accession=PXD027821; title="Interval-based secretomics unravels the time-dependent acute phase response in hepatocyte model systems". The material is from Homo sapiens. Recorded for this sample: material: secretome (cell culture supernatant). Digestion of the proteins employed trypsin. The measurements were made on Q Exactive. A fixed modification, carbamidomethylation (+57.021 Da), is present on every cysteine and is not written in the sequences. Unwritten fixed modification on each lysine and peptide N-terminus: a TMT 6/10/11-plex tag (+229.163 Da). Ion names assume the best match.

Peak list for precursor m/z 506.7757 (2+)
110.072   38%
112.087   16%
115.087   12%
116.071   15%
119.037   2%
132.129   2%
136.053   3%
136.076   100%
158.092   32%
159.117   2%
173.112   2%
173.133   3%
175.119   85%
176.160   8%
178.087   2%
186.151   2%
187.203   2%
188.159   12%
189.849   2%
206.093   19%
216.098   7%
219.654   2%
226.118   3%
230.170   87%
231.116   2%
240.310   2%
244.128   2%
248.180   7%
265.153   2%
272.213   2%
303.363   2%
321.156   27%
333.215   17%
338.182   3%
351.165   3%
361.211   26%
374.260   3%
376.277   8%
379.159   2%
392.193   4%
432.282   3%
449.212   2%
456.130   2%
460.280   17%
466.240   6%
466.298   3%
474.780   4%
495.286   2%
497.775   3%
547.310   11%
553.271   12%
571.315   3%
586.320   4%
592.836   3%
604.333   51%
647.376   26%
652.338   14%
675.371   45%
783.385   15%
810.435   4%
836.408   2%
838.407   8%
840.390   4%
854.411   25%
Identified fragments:
- immonium R-NH3, 112.087
- immonium Y, 136.076
- y(1)-NH3, 158.092
- y(1), 175.119
- int SGA, 216.098
- int VSG-H2O, 226.118
- intact tag, 230.170
- int VSG, 244.128
- y(2)-NH3, 321.156
- a(1), 333.215
- y(2), 338.182
- b(1), 361.211
- int SGAY, 379.159
- y(3)-NH3, 392.193
- a(2), 432.282
- y(4)-NH3, 449.212
- b(2), 460.280
- y(4), 466.240
- precursor-H2O++, 497.775
- b(3), 547.310
- y(5), 553.271
- b(4)-H2O, 586.320
- b(4), 604.333
- a(5), 647.376
- y(6), 652.338
- b(5), 675.371
Candidate: MVSGAYR
Posterior probability: 0.99
Competing matches: -
PTMs: only the fixed ones
Molecular formula: C41[13C]4H74N11[15N]O12S
Precursor mass error: -0.6 ppm
Share of listed intensity explained: 72%
Bonds covered: 6 of 6
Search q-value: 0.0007
Observed mass: 1011.537 Da
Order not fixed by the main ion series: none